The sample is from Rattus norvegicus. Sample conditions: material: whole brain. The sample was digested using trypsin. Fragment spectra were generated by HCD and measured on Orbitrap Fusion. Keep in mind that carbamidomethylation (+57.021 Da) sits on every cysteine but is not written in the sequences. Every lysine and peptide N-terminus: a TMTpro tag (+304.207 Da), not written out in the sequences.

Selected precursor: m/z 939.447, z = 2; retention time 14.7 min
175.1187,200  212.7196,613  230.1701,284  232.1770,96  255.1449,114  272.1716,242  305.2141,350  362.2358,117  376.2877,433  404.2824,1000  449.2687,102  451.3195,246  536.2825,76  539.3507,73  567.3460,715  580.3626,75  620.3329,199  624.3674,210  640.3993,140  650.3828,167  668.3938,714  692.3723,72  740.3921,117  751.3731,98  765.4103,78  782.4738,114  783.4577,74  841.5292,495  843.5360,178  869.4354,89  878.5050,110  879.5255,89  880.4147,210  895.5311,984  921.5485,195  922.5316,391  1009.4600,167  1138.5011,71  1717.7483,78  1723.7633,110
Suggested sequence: GSGNMEEECEK, probability 0.99
Modifications: only the fixed ones; Monoisotopic mass: 1876.8792 Da; Share of listed intensity explained: 19%; Backbone bonds with an ion: 9 of 10; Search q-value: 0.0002; Protein: GDNF family receptor alpha-2 (Gfra2, O35977); Taxon: Rattus norvegicus
Fragment ions:
451.3195,y1
580.3626,y2
740.3921,y3
869.4354,y4
362.2358,b1
449.2687,b2
620.3329,b4
751.3731,b5
880.4147,b6
1009.4600,b7
1138.5011,b8
305.2141,cleaved tag